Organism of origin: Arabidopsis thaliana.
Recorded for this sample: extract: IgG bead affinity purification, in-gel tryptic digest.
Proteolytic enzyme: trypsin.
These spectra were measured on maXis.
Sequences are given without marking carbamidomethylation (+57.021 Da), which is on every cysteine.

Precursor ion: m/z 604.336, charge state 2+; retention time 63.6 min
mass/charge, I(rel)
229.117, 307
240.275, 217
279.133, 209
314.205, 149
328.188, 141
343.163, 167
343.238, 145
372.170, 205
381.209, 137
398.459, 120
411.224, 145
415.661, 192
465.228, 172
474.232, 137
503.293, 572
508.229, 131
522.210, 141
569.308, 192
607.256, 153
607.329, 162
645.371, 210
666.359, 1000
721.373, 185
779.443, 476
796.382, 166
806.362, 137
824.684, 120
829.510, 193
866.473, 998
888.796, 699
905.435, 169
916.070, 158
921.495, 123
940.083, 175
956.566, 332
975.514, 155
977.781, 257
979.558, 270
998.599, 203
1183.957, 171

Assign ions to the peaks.
- 666.36: y6
- 866.47: y8
- 503.29: y5
- 779.44: y7
- 229.12: b2
- 979.56: y9
- 314.21: a3
- 411.22: b4-H2O

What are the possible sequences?
DLLSIYASLGR (firm, 99%)